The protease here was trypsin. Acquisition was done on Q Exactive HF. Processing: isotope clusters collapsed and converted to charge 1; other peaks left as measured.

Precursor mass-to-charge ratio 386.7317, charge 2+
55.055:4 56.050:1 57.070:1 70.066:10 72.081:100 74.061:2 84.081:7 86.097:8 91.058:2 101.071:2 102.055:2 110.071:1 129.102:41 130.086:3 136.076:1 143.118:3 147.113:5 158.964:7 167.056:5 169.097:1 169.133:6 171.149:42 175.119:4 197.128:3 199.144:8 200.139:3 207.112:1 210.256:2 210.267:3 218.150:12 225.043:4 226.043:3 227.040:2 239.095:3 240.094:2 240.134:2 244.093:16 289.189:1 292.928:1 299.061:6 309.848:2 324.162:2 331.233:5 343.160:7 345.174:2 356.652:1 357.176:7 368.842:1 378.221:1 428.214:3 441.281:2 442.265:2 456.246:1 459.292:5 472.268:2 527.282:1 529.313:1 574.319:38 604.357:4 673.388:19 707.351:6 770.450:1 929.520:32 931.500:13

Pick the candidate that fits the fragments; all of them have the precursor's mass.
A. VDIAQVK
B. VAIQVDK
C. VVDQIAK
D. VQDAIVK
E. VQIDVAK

VVDQIAK, listed as C. The b and y ion matches total 3 for A, 2 for B, 7 for C, 4 for D and 4 for E.

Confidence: almost certain
Peak identities: 147.113 is y1; 218.150 is y2; 331.233 is y3; 459.292 is y4; 574.319 is y5; 673.388 is y6; 199.144 is b2; 129.102 is y1-18; 130.086 is y1-17; 200.139 is y2-18; 441.281 is y4-18; 442.265 is y4-17; 171.149 is a2; 378.221 is p-17^2+; 244.093 is DQ internal; 343.160 is VDQ internal; 357.176 is DQI internal; 428.214 is DQIA internal; 456.246 is VDQI internal; 72.081 is imm(V); 84.081 is imm(K-17); 86.097 is imm(L/I); 101.071 is imm(Q)